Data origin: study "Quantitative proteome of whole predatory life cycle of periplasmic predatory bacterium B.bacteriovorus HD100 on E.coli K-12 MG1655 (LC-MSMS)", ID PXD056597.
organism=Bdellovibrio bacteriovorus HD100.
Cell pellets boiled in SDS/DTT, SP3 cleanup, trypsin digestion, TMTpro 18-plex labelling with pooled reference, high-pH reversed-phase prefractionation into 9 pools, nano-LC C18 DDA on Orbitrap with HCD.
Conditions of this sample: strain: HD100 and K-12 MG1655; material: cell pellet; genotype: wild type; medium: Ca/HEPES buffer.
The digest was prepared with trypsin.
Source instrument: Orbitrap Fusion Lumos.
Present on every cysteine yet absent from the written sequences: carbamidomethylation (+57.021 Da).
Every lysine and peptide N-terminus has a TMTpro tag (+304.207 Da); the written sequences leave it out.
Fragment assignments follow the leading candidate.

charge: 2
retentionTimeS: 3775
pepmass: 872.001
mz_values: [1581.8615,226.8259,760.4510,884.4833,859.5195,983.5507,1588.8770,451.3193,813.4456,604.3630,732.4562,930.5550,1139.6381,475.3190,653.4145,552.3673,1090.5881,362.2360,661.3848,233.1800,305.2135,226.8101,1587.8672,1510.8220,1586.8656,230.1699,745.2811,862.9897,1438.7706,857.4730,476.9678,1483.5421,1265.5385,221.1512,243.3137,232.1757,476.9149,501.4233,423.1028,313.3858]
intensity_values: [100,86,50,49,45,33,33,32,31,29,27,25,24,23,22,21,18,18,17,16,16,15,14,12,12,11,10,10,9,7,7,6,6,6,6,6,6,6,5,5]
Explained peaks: whole tag = 305.2135, b1 = 362.2360, y1 = 451.3193, b2 = 475.3190, y2 = 552.3673, b3 = 604.3630, y3 = 653.4145, b4 = 661.3848, a5 = 732.4562, b5 = 760.4510, y4 = 813.4456, b6 = 859.5195, prec-H2O^2 = 862.9897, y5 = 884.4833, b7 = 930.5550, y6 = 983.5507, b8 = 1090.5881, y8 = 1139.6381
Assignment: GLEGVVACTTK (0.99)
Chemical formula: C63[13C]14H133N15[15N]4O23S
Bond coverage: 10 of 10
Protein's organism: Bdellovibrio bacteriovorus
Residues the ladder does not order: none